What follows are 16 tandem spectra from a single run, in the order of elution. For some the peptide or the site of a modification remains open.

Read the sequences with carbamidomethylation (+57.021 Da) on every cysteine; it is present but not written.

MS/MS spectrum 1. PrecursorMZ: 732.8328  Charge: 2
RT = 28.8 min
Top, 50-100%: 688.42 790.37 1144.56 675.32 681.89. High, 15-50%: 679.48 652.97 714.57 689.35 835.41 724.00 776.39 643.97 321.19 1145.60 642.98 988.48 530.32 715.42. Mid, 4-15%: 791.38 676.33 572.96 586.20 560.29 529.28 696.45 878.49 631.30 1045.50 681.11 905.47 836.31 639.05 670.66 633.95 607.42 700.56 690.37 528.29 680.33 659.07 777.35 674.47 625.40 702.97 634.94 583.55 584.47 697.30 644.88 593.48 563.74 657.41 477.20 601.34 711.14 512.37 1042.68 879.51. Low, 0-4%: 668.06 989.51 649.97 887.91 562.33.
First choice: RNTGMETPTGVCAA
Chance of being right: 99%
Competing matches: none close
Precursor error: +0.9 ppm; Species: Homo sapiens; Specificity: one end was not made by the enzyme
Peak annotations: 321.19: y3, 477.20: y5, 675.32: y7, 776.39: y8, 905.47: y9, 560.29: b5, 790.37: b7, 988.48: b9, 1045.50: b10, 1144.56: b11, 572.96: b11^2, 652.97: b12^2, 688.42: b13^2, 657.41: y7-18, 724.00: prec-18^2, 676.33: y7 isotope, 777.35: y8 isotope, 791.38: b7 isotope, 989.51: b9 isotope, 1145.60: b11 isotope

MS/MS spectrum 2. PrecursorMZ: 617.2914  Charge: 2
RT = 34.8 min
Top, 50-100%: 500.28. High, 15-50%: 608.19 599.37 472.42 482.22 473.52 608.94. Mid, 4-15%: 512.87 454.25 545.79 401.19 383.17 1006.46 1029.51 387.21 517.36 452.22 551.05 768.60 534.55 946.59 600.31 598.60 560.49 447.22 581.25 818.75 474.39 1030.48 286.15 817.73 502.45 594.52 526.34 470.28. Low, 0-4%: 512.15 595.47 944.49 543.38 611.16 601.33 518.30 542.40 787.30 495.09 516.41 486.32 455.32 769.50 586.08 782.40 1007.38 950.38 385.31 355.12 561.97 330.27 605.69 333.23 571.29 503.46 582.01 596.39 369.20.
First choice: LNSDEEVNKW
Chance of being right: 50%
Competing matches: PAISPAYSNENA, probability 25%
Different peptides fit this precursor.
Peak annotations (first sequence): 333.23: y2, 447.22: y3, 1006.46: y8, 1029.51: b9, 608.19: prec-18^2, 1007.38: y8 isotope, 1030.48: b9 isotope

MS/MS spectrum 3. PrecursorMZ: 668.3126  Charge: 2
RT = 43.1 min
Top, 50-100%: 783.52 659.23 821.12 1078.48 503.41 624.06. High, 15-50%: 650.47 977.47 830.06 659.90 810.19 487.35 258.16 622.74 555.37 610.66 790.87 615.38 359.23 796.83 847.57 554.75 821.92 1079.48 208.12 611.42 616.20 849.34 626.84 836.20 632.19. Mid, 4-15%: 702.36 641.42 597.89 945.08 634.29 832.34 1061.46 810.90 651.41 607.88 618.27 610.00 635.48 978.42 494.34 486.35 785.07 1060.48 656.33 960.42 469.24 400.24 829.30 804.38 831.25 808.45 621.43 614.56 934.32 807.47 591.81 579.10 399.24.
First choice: LFSDGNSQGATPAA
Chance of being right: 90%
Competing matches: none close
Precursor error: +0.3 ppm; Species: Homo sapiens; Specificity: one end was not made by the enzyme
Peak annotations: 258.16: y3, 359.23: y4, 487.35: y6, 615.38: y7, 702.36: y8, 634.29: b6, 849.34: b8, 977.47: b10, 1078.48: b11, 469.24: y6-18, 832.34: b8-17, 960.42: b10-17, 1060.48: b11-18, 1061.46: b11-17, 659.23: prec-18^2, 978.42: b10 isotope, 1079.48: b11 isotope

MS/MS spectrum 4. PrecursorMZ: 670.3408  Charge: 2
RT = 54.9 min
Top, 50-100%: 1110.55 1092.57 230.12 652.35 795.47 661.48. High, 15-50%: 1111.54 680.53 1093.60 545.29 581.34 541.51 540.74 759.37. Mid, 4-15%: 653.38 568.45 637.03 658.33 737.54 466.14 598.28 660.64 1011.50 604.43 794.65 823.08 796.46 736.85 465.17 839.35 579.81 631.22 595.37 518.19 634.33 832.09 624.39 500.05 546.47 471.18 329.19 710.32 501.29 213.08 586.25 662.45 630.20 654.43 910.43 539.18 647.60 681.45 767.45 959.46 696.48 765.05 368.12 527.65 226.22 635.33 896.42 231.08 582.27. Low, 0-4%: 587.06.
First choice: IAPVAEEEATVPN
Chance of being right: 99%
Competing matches: none close
Precursor error: +0.3 ppm; Species: Homo sapiens; Specificity: one end was not made by the enzyme
Peak annotations: 230.12: y2, 329.19: y3, 501.29: y5, 759.37: y7, 959.46: y9, 581.34: b6, 710.32: b7, 839.35: b8, 910.43: b9, 1011.50: b10, 1110.55: b11, 213.08: y2-17, 1092.57: b11-18, 661.48: prec-18^2, 582.27: b6 isotope, 1093.60: b11-18 isotope, 1111.54: b11 isotope

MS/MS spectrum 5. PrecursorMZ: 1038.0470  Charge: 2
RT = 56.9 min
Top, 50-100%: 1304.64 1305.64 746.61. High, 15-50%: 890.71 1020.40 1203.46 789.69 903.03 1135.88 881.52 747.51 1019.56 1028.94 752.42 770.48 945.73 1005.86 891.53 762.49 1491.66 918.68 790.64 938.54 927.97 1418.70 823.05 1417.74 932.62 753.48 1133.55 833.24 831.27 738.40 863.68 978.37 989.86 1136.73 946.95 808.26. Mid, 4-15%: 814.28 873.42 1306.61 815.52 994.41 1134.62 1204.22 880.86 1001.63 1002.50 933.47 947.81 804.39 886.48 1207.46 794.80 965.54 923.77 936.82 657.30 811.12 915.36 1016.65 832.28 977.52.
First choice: SPEKSKLPGIVAEGRDDLY with an M+1 precursor
Chance of being right: 99%
Competing matches: none close
Species: Homo sapiens
Peak annotations: 738.40: y6, 938.54: y8, 1304.64: y12, 1417.74: y13, 945.73: y17^2, 657.30: b6, 770.48: b7, 890.71: b17^2, 1133.55: y10-17, 752.42: b7-18, 1028.94: prec-18^2, 1134.62: y10-17 isotope, 1305.64: y12 isotope, 1418.70: y13 isotope

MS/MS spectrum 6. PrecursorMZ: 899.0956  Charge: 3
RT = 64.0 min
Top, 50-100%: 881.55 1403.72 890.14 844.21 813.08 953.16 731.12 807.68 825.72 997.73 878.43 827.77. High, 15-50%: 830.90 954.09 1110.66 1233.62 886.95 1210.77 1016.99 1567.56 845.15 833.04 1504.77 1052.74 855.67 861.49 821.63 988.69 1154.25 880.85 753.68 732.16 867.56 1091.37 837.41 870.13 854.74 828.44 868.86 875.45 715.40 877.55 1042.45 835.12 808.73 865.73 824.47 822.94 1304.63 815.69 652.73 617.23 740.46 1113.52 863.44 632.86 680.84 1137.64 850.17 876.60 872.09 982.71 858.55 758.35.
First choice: LNNMRSQYEQLAEQNRKDAEAW with an M+1 precursor
Chance of being right: 25%
Competing matches: LN(+0.98)NMRSQYEQLAEQNRKDAEAW, probability 5%
Either deamidation, or the instrument picked a heavier isotope.
Peak annotations (first sequence): 875.45: y7, 632.86: b10^2, 988.69: b16^2, 1052.74: b17^2, 740.46: b18^3, 858.55: y7-17

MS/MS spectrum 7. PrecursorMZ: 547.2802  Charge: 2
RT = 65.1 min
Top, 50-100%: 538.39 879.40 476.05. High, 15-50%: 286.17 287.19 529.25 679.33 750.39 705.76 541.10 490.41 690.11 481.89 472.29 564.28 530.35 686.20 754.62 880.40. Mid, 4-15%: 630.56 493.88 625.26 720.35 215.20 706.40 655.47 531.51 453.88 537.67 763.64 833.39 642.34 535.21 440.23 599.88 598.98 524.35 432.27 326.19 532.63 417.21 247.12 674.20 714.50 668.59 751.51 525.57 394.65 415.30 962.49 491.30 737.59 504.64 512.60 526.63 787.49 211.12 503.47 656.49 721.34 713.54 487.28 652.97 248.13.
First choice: LTEADFREL
Chance of being right: 99%
Competing matches: none close
Precursor error: +0.6 ppm; Species: Homo sapiens; Specificity: one end was not made by the enzyme
Peak annotations: 417.21: y3, 564.28: y4, 679.33: y5, 750.39: y6, 879.40: y7, 440.23: y7^2, 215.20: b2, 415.30: b4, 833.39: b7, 962.49: b8, 326.19: b3-18, 481.89: b8^2 or y8-18^2, 538.39: prec-18^2, 751.51: y6 isotope, 880.40: y7 isotope

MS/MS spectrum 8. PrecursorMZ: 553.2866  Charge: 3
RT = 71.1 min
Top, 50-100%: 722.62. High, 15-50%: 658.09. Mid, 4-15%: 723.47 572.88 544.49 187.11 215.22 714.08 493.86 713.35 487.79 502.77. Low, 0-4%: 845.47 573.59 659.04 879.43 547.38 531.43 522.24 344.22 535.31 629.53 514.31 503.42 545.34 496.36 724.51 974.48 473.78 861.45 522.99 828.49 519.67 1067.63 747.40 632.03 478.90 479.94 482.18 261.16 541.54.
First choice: TLEGLPLDTDKGVHY
Chance of being right: 90%
Competing matches: none close
Precursor error: +1.2 ppm; Species: Homo sapiens; Specificity: one end was not made by the enzyme
Peak annotations: 572.88: y10^2, 629.53: y11^2, 658.09: y12^2, 722.62: y13^2, 215.22: b2, 344.22: b3, 713.35: y13-18^2, 187.11: a2, 547.38: prec-18^3

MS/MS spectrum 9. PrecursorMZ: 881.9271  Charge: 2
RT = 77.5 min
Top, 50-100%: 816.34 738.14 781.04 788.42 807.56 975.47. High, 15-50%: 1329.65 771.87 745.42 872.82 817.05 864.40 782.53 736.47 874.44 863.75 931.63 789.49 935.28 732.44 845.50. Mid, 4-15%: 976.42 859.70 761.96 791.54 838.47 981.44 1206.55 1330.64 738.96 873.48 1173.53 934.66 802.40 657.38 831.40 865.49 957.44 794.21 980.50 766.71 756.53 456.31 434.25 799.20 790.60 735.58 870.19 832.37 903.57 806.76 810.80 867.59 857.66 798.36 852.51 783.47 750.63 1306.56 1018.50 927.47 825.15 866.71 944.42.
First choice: ALRN(+0.98)TGMETPTGVCAAL
Chance of being right: 90%
Competing matches: none close
Precursor error: +0.4 ppm; Species: Homo sapiens
Peak annotations: 434.25: y4, 788.42: y8, 1018.50: y10, 1206.55: y12, 456.31: b4, 745.42: b7, 874.44: b8, 975.47: b9, 1173.53: b11, 1329.65: b13, 816.34: b16^2, 957.44: b9-18, 807.56: b16-18^2, 781.04: b15^2 or y15-18^2, 872.82: prec-18^2, 789.49: y8 isotope, 976.42: b9 isotope, 1330.64: b13 isotope

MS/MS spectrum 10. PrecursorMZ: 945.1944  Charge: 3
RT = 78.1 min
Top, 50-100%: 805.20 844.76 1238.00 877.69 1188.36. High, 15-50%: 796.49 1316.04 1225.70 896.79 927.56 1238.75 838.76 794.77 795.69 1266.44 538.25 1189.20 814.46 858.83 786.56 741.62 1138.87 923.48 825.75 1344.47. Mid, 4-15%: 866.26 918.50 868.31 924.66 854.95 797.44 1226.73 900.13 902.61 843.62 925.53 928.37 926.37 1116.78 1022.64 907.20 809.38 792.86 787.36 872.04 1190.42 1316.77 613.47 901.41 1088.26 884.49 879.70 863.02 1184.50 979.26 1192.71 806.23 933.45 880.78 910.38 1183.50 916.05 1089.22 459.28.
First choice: KEKLIAPVAEEEATVPNNKITVVGVGQ
Chance of being right: 90%
Competing matches: none close
Precursor error: +0.6 ppm; Species: Homo sapiens; Specificity: one end was not made by the enzyme
Peak annotations: 459.28: y5, 1225.70: y12, 613.47: y12^2, 879.70: b8, 805.20: b15^2, 910.38: b17^2, 1088.26: b20^2, 1138.87: b21^2, 1188.36: b22^2, 1238.00: b23^2, 1266.44: b24^2, 1316.04: b25^2, 844.76: b24^3 or b16-18^2, 877.69: b25^3 or y17^2, 1344.47: b26^2 or y26-18^2, 1226.73: y12 isotope

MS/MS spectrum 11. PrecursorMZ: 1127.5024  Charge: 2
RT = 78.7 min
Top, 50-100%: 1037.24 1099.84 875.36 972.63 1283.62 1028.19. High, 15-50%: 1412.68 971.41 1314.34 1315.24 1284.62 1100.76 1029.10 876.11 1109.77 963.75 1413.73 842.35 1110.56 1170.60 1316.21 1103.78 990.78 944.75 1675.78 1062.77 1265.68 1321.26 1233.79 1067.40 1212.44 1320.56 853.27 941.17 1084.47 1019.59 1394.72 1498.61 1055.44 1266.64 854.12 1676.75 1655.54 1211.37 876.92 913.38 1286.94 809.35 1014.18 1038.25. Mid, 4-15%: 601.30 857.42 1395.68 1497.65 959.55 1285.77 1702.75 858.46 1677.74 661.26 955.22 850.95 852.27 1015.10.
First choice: EAQITDVRQEIECQN(+0.98)QEY
Chance of being right: 80%
Competing matches: EAQITDVRQEIECQNQ(+0.98)EY, probability 15%; EAQITDVRQEIECQ(+0.98)NQEY, probability 5%
Too few site-determining ions to place the modification firmly.
Species: Homo sapiens
Peak annotations (first sequence): 842.35: y6, 971.41: y7, 1084.47: y8, 1497.65: y11, 913.38: b8, 1170.60: b10, 1283.62: b11, 1412.68: b12, 850.95: b14^2, 972.63: b16^2, 1037.24: b17^2, 1067.40: y8-17, 1265.68: b11-18, 1394.72: b12-18, 1284.62: b11 isotope, 1413.73: b12 isotope

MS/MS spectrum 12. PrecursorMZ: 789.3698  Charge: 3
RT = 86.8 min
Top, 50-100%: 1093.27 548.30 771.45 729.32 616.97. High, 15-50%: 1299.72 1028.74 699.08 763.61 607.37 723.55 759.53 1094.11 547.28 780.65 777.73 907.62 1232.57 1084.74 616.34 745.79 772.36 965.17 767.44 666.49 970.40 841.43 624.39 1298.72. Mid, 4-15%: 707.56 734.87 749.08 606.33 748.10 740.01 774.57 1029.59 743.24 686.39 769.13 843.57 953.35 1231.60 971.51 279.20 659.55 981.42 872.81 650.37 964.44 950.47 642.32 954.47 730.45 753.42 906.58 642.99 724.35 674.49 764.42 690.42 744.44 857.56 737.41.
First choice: LEAQITDVRQEIECQNQEY
Chance of being right: 99%
Competing matches: none close
Precursor error: +0.8 ppm; Species: Homo sapiens; Specificity: one end was not made by the enzyme
Peak annotations: 841.43: y6, 970.40: y7, 749.08: y11^2, 906.58: y14^2, 771.45: b7, 642.32: b11^2, 699.08: b12^2, 763.61: b13^2, 843.57: b14^2, 907.62: b15^2, 964.44: b16^2, 1028.74: b17^2, 1093.27: b18^2, 953.35: y7-17, 753.42: b7-18, 772.36: b7 isotope, 971.51: y7 isotope

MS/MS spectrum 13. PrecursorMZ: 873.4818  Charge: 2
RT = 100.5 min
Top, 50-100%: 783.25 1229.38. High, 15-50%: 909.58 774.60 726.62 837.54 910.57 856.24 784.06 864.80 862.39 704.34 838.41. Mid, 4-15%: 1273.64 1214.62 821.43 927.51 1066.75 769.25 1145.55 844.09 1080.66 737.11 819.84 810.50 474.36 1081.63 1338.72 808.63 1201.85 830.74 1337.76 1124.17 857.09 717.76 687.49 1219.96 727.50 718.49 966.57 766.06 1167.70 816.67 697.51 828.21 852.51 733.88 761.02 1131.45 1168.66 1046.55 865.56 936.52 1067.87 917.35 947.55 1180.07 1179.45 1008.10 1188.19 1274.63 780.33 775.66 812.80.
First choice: LQEVARIVGNSGLNIY
Chance of being right: 99%
Competing matches: none close
Precursor error: +1.1 ppm; Species: Homo sapiens; Specificity: one end was not made by the enzyme
Peak annotations: 780.33: y7, 837.54: y8, 936.52: y9, 697.51: b6, 810.50: b7, 909.58: b8, 966.57: b9, 1080.66: b10, 1167.70: b11, 1337.76: b13, 726.62: b14^2, 783.25: b15^2, 864.80: prec-18^2, 838.41: y8 isotope, 910.57: b8 isotope, 1168.66: b11 isotope

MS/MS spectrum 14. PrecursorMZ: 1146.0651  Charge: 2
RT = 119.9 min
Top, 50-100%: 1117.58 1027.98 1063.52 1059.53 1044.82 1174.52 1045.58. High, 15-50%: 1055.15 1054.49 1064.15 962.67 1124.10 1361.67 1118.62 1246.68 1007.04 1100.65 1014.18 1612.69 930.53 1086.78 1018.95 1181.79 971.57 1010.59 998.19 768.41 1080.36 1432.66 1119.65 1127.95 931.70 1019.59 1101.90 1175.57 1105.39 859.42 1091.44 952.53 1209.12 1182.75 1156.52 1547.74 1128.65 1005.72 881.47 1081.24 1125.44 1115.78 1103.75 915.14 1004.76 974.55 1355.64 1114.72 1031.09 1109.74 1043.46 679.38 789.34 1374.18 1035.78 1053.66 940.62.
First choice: VMILN(+0.98)ATDADEPNNLNSKIAF
Chance of being right: 95%
Competing matches: none close
Precursor error: +0.2 ppm; Species: Homo sapiens
Peak annotations: 679.38: y6, 1117.58: y10, 1246.68: y11, 1361.67: y12, 1432.66: y13, 1547.74: y14, 974.55: y18^2, 1031.09: y19^2, 859.42: b8, 930.53: b9, 1174.52: b11, 1612.69: b15, 971.57: b18^2, 1027.98: b19^2, 1063.52: b20^2, 1156.52: b11-18, 931.70: b9 isotope, 1118.62: y10 isotope, 1175.57: b11 isotope

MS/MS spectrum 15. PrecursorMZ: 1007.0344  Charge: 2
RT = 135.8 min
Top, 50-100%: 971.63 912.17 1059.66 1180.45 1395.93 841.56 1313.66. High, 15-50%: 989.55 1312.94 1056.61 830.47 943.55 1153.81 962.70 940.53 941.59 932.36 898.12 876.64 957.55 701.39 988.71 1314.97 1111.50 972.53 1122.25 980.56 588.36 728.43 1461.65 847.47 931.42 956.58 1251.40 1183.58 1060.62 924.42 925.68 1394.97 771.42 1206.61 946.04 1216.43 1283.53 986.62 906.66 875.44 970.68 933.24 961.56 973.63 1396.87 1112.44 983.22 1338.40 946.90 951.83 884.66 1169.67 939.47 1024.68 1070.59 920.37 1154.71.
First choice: NLTTDNANILLQ(+0.98)IDNARL
Chance of being right: 90%
Competing matches: none close
Precursor error: +0.2 ppm; Species: Homo sapiens
Peak annotations: 588.36: y5, 701.39: y6, 830.47: y7, 943.55: y8, 1056.61: y9, 1169.67: y10, 957.55: b9, 1070.59: b10, 1183.58: b11, 939.47: b9-18

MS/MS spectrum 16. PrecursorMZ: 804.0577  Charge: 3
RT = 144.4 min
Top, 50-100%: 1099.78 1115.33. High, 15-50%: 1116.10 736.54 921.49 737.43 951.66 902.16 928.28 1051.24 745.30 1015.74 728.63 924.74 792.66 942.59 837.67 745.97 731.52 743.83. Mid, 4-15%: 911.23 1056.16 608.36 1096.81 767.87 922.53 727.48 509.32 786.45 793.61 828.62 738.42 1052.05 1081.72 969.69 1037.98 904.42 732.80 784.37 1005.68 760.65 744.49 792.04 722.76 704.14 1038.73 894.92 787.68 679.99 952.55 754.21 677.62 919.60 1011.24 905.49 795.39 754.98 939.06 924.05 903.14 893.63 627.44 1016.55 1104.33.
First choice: SMDNN(+0.98)RNLDLDSIIAEVKAQY
Chance of being right: 40%
Competing matches: SMDNNRN(+0.98)LDLDSIIAEVKAQY, probability 30%; SMDN(+0.98)NRNLDLDSIIAEVKAQY, probability 25%
Too few site-determining ions to place the modification firmly.
Peak annotations (first sequence): 509.32: y4, 608.36: y5, 921.49: y8, 732.80: y13^2, 924.74: y16^2, 1096.81: y19^2, 745.30: b13^2, 902.16: b16^2, 951.66: b17^2, 1015.74: b18^2, 1051.24: b19^2, 1115.33: b20^2, 736.54: b13-18^2, 942.59: b17-18^2, 837.67: b15^2 or y15-18^2, 922.53: y8 isotope

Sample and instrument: The sample was obtained from Homo sapiens. Sample conditions: method: Orbitrap Fusion Lumos, chymotrypsin digest, CID. Protein cleavage by chymotrypsin. Fragmentation | CID. Fragment m/z values are accurate only to about 0.5.